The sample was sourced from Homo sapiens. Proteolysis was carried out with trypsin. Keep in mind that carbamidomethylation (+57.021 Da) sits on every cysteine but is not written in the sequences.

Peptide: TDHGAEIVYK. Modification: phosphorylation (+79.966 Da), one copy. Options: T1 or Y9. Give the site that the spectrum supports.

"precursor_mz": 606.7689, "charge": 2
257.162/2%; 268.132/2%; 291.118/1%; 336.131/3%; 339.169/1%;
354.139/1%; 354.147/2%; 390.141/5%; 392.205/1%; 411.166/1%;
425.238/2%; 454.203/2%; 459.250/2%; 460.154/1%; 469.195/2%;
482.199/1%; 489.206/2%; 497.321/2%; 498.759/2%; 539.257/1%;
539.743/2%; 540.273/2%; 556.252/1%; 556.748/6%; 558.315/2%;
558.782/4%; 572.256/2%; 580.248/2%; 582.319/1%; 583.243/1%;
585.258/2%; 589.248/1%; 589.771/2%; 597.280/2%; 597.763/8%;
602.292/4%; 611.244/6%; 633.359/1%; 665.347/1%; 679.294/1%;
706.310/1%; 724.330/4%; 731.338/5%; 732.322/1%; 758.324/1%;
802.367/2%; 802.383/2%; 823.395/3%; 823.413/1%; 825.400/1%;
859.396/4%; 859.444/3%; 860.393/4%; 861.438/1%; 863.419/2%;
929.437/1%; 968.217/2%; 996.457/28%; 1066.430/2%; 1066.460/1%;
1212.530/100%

Evidence: b6 at 611.244, y5 at 731.338 and y8 at 996.457. Fits Y9. Does not fit T1. The location is Y9: TDHGAEIVY(+79.97)K.

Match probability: 0.99
Ions assigned: b3-H2O (336.131) | b3 (354.139) | y2 (390.141) | b4 (411.166) | a5 (454.203) | b5 (482.199) | y3 (489.206) | y9^2 (556.252) | a6 (583.243) | y4-NH3 (585.258) | p-H2O^2 (597.763) | y4 (602.292) | b6 (611.244) | b7-H2O (706.310) | b7 (724.330) | y5 (731.338) | y6 (802.367) | b8 (823.395) | y7 (859.396) | y8 (996.457) | b9 (1066.430) | p (1212.530)